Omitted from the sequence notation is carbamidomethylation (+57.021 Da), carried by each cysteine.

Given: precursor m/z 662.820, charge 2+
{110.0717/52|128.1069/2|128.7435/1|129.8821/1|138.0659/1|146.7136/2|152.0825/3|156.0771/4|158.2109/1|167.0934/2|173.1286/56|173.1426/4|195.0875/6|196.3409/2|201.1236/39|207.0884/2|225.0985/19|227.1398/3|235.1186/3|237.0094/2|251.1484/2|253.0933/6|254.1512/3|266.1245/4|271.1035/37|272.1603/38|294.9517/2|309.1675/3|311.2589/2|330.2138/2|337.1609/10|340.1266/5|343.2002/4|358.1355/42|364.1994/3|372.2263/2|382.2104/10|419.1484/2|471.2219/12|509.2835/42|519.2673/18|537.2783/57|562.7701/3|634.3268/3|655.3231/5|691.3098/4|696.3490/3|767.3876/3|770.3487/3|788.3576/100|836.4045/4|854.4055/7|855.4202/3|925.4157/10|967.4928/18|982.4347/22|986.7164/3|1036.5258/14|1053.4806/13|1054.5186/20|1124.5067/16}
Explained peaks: 271.1035 is y2 +HD | 358.1355 is y3 +S | 471.2219 is y4 +I | 691.3098 is y6 +GY | 788.3576 is y7 +P | 925.4157 is y8 +H | 982.4347 is y9 +G | 1053.4806 is y10 +A | 1124.5067 is y11 +A | 562.7701 is y11++ | 201.1236 is b2 +SL | 272.1603 is b3 +A | 343.2002 is b4 +A | 537.2783 is b6 +GH | 634.3268 is b7 +P | 854.4055 is b9 +GY | 967.4928 is b10 +I | 1054.5186 is b11 +S | 253.0933 is y2-H2O | 340.1266 is y3-H2O | 770.3487 is y7-H2O | 254.1512 is b3-H2O | 382.2104 is b5-H2O | 519.2673 is b6-H2O | 836.4045 is b9-H2O | 1036.5258 is b11-H2O | 173.1286 is a2 | 509.2835 is a6 | 167.0934 is internal-GH-CO | 195.0875 is internal-GH | 207.0884 is internal-SH-H2O | 225.0985 is internal-SH | 235.1186 is internal-HP | 266.1245 is internal-AGH | 337.1609 is internal-AAGH | 655.3231 is internal-PGYISH | 110.0717 is imm H
Peptide call: SLAAGHPGYISHD (confident)
PTMs: none | Molecular formula: C58H85N17O19 | Calculated mass: 1323.6208 Da | Protein match: Folliculin (FLCN, Q8NFG4) | Organism: Homo sapiens | Residues whose order the peaks leave open: S1-L2, G8-Y9, H12-D13

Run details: The sample analysed here came from Homo sapiens. The fragments were produced by HCD.